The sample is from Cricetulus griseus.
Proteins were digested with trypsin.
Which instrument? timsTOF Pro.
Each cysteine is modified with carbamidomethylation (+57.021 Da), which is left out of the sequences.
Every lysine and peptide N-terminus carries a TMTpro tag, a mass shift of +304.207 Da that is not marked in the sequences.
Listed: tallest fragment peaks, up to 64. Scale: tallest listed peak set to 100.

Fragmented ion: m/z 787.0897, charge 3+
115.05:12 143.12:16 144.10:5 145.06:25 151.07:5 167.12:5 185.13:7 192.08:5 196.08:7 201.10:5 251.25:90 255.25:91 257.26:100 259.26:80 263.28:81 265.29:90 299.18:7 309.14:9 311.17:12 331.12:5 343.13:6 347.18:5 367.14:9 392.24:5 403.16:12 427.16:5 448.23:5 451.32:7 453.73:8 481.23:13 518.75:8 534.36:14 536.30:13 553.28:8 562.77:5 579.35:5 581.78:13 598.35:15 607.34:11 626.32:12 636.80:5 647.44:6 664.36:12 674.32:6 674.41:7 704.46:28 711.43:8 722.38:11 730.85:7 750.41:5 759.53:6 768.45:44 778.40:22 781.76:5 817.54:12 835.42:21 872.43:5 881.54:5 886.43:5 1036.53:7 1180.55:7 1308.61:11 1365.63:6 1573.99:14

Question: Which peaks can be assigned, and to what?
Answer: y4 768.45; y4-CH4SO 704.46; b7 778.40; b8 835.42; y2 598.35; b3 536.30; y5-CH4SO 817.54; b5 664.36; b15 1308.61; b4 607.34; y3 711.43; b13 1180.55; y1 451.32; y3-CH4SO 647.44; b16 1365.63; y5 881.54; b1 392.24

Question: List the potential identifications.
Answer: SSGAGGGGSGGSGAGGLIGLM[Oxidation]K (0.99)